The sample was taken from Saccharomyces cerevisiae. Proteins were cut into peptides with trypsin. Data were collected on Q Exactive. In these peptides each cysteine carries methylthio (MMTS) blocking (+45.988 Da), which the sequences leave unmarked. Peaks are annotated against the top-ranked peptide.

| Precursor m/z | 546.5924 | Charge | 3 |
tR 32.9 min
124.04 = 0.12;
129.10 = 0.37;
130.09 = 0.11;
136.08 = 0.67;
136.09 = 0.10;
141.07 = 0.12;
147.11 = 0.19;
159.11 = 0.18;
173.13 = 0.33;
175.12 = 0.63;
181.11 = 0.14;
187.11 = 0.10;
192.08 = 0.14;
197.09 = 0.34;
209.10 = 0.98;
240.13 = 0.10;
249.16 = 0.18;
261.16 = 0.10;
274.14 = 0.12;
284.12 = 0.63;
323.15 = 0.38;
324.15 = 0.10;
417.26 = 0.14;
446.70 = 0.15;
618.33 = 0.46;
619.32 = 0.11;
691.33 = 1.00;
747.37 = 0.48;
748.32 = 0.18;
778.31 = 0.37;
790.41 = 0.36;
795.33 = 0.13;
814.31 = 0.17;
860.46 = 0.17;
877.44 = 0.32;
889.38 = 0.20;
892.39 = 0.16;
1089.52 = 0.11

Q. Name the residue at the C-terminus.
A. R, that is, arginine.

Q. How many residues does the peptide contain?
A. Residue count: 14.

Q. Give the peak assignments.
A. y1 at 175.12, y3 at 417.26, y5 at 618.33, y6 at 747.37, y7 at 860.46, y9 at 1089.52, b2 at 209.10, b3 at 323.15, b7 at 778.31, a2 at 181.11

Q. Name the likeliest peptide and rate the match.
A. AHNPENDLESNNKR
ID confidence: 99%

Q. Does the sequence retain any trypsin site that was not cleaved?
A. Count: 1. Location: after K13.

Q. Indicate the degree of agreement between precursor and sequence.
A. By calculation the m/z is 546.5924, which means an error of 0.0 ppm.

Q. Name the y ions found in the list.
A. y1, y3, y5, y6, y7 and y9.

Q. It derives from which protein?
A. Sodium/potassium exporting P-type ATPase 1 (ENA1, P13587), residues 1056 to 1069 (other genes whose proteins hold it: 1).